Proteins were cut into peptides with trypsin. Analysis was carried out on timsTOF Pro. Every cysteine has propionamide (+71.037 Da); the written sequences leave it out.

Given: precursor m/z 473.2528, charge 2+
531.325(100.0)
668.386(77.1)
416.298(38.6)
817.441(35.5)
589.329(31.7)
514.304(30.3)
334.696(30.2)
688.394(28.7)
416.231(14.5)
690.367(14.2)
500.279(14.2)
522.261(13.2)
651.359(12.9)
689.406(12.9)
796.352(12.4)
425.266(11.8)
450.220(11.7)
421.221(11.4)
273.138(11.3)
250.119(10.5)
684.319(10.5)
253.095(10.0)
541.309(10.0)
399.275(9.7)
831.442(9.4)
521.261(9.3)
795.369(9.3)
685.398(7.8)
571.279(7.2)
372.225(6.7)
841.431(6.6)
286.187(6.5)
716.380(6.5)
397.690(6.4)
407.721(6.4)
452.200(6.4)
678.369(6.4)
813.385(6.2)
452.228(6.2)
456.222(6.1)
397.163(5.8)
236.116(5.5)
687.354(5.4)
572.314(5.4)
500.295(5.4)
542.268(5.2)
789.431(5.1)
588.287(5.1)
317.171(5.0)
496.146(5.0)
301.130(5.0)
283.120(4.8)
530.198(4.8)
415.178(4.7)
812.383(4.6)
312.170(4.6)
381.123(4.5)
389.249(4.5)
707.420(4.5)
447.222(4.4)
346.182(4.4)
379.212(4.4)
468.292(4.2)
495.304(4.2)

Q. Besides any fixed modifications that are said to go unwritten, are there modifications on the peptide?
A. None.

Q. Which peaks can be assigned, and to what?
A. a2+ (250.119); int(HD) (253.095); y2-NH3+ (286.187); int(YH) (301.130); y5++ (334.696); b3-H2O+ (397.163); y3-NH3+ (399.275); y6-NH3++ (407.721); b3+ (415.178); y6++ (416.231); y3+ (416.298); y4-NH3+ (514.304); b4+ (530.198); y4+ (531.325); y5-NH3+ (651.359); y5+ (668.386); y6+ (831.442)

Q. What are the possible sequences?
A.
1) NYHDIKR: 90%

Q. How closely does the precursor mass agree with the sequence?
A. The error is +8.7 ppm, given a calculated m/z of 473.2487.

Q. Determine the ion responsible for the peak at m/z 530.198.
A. The peak at m/z 530.198 is assigned to b4+, which represents the first 4 residues (NYHD), charge 1+.